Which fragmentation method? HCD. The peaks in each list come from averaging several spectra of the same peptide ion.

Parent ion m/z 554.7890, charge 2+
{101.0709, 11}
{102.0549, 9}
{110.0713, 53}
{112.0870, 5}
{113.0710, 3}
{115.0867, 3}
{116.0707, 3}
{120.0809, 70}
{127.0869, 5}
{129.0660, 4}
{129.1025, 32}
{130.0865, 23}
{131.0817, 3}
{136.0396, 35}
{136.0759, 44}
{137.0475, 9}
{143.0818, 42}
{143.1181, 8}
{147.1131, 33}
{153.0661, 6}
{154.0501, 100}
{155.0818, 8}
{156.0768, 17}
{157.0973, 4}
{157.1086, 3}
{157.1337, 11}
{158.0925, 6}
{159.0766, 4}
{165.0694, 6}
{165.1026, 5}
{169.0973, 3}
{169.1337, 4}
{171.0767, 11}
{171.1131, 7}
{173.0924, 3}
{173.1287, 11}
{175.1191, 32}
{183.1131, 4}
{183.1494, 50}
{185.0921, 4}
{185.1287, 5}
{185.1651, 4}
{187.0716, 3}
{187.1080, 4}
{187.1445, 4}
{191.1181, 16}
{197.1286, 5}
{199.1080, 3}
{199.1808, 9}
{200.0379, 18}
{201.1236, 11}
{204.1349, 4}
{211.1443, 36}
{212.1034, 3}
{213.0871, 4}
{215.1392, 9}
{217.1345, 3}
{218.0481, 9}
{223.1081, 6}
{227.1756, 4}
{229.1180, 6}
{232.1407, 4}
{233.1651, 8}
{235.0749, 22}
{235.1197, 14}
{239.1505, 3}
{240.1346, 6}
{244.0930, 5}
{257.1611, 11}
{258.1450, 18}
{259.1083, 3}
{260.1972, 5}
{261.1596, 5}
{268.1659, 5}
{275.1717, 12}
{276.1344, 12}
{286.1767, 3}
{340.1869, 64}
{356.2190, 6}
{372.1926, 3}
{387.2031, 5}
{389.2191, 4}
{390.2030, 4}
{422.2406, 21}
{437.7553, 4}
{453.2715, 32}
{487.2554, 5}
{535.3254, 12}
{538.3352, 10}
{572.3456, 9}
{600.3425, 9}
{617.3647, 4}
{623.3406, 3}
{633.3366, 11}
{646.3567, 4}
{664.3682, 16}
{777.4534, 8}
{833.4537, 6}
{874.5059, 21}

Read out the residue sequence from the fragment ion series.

Given a precursor m/z of 554.7890 and a charge of 2+, the neutral mass equals 1107.563 Da.

Start at 19.018 (water plus a proton) and follow the y series from the C-terminus:
y1 147.1131: +128.0953 = K
y2 275.1717: +128.0586 = Q
y3 422.2406: +147.0689 = F
y4 535.3254: +113.0848 = L/I
y5 664.3682: +129.0428 = E
y6 777.4534: +113.0852 = L/I
y7 874.5059: +97.0525 = P
Delta (MH+ - last y): 234.06 = possibly C + M, or M(+15.99) + S

Combined: {234.06}PLELFQK. These steps give only the mass of each gap. L stands for leucine or isoleucine, which have the same mass.

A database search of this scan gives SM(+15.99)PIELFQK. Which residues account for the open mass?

234.06: SM(+15.99), 234.067 by calculation
Its calculated mass is 1107.563 Da, and the precursor gives 1107.563.

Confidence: 99%
Fragment assignments:
101.0709	imm(Q)
102.0549	imm(E)
120.0809	imm(F)
129.1025	y_1-18
130.0865	y_1-17
147.1131	y_1
171.0767	b_2-64
235.0749	b_2
257.1611	y_2-18
258.1450	y_2-17
268.1659	y_4(2+)
275.1717	y_2
340.1869	internal-PIE
356.2190	internal-IEL
372.1926	internal-ELF-18
389.2191	internal-LFQ
390.2030	internal-ELF
422.2406	y_3
437.7553	y_7(2+)
453.2715	internal-PIEL
535.3254	y_4
600.3425	internal-PIELF
623.3406	b_6-64
646.3567	y_5-18
664.3682	y_5
777.4534	y_6
874.5059	y_7